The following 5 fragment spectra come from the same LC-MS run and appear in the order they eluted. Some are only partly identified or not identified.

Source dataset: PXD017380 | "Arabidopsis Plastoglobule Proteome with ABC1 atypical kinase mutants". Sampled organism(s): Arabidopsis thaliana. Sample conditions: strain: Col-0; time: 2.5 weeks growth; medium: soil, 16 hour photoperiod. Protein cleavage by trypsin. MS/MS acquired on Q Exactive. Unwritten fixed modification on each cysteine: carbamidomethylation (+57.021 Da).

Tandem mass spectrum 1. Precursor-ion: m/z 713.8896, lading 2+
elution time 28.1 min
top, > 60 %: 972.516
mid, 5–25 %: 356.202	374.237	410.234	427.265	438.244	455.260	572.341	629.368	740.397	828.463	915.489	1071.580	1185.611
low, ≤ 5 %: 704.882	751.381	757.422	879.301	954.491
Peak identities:
| m/z | ion |
|---|---|
| 972.516 | y11 |
| 629.368 | y7 |
| 1071.580 | y12 |
| 828.463 | y9 |
| 915.489 | y10 |
| 1185.611 | y13 |
| 427.265 | a5 |
| 455.260 | b5 |
| 374.237 | y4 |
| 572.341 | y6 |
| 740.397 | y8-NH3 |
| 704.882 | parent-H2O^2 |
| 757.422 | y8 |
| 954.491 | y11-H2O |
Suggested sequence: LGANVGSAQGPTGLGK - 99%
PTMs: none
Share of listed intensity explained: 86%
Backbone bonds with an ion: 9 of 15
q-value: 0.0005

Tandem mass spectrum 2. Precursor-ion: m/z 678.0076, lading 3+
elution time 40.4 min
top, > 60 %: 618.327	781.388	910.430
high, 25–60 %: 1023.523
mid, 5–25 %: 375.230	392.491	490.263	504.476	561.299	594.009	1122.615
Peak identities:
| m/z | ion |
|---|---|
| 781.388 | y7 |
| 910.430 | b9 |
| 618.327 | y6 |
| 1023.523 | y9 |
| 561.299 | y5 |
| 375.230 | y3 |
| 490.263 | y4 |
Suggested sequence: GNVVNPDDVVLEYGADSLR - 90%
PTMs: none
Share of listed intensity explained: 85%
Backbone bonds with an ion: 7 of 18
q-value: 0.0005

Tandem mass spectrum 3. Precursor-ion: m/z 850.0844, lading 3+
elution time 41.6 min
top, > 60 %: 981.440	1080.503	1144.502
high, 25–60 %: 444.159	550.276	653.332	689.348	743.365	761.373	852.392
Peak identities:
| m/z | ion |
|---|---|
| 981.440 | y8 |
| 1080.503 | y9-CH4SO |
| 1144.502 | y9 |
| 852.392 | y7 |
| 743.365 | b8-H2O |
| 761.373 | b8 |
| 550.276 | y4 |
Suggested sequence: VSSTETGVIFGNIVYETSNVM[+15.9949]ER - 60%

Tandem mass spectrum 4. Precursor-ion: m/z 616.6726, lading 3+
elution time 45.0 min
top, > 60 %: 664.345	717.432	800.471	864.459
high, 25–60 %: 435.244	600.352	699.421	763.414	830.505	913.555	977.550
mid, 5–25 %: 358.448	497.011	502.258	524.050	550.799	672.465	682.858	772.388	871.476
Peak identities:
| m/z | ion |
|---|---|
| 864.459 | y7 |
| 664.345 | y5 |
| 977.550 | y8 |
| 699.421 | y6-CH4SO |
| 600.352 | y5-CH4SO |
| 763.414 | y6 |
| 913.555 | y8-CH4SO |
| 435.244 | y3 |
| 772.388 | b8 |
Suggested sequence: NGVTATDLVLTVTQM[+15.9949]LR - 90%
PTMs: oxidation on M15
Share of listed intensity explained: 58%
Backbone bonds with an ion: 6 of 16
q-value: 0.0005

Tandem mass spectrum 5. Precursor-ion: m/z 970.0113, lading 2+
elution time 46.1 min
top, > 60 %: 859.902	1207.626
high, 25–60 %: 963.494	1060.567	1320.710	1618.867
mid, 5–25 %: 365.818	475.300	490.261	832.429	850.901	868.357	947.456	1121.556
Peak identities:
| m/z | ion |
|---|---|
| 1207.626 | y11 |
| 1320.710 | y12 |
| 1060.567 | y10 |
| 947.456 | y9 |
| 832.429 | y8 |
Suggested sequence: SYAPSIIFIDEIDAIGSK - 90%
PTMs: none
Share of listed intensity explained: 42%
Backbone bonds with an ion: 5 of 17
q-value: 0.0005